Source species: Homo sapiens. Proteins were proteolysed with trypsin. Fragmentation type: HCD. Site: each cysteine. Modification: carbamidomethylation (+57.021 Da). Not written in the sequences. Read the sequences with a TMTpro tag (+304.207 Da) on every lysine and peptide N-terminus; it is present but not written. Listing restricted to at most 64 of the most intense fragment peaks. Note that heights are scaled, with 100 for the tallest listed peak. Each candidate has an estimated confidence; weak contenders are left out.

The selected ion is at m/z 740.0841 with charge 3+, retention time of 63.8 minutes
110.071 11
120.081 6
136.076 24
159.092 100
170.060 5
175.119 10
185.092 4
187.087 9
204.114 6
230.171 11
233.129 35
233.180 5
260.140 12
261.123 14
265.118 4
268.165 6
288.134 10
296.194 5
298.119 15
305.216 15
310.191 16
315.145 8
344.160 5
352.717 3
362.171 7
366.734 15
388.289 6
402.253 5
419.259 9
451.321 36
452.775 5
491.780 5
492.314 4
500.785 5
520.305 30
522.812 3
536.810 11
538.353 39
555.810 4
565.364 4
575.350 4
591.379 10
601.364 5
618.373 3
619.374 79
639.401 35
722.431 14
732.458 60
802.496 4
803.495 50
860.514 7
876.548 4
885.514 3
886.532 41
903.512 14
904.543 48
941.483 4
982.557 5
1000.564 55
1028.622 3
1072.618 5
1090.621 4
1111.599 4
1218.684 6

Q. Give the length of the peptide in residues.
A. The peptide has 14 residues.

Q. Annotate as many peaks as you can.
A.
Y immonium 136.076
W immonium 159.092
int(PY-CO) 233.129
int(TW-CO) 260.140
int(PY) 261.123
int(YT) 265.118
int(TW) 288.134
cleaved tag 305.216
int(WQ) 315.145
int(PYT-H2O) 344.160
int(PYT) 362.171
b1 419.259
y1 451.321
y6-H2O²⁺ 491.780
a2 492.314
y6²⁺ 500.785
b2 520.305
y2 538.353
y7-H2O²⁺ 555.810
a3 591.379
b3-H2O 601.364
b3 619.374
y3 639.401
y4-H2O 722.431
b4 732.458
b5 803.495
a6 876.548
b6-H2O 886.532
y5 903.512
b6 904.543
y6-H2O 982.557
y6 1000.564
b7-H2O 1072.618
b7 1090.621
y7-NH3 1111.599
b8 1218.684

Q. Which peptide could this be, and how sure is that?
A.
1) NTVLATWQPYTTSK | 99%

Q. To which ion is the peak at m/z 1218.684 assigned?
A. The peak at m/z 1218.684 is b8: the first 8 residues (NTVLATWQ), charge 1+.

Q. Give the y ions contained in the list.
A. y1, y2, y3, y5 and y6.

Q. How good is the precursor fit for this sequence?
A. The m/z calculates to 740.0836, so the error is +0.6 ppm.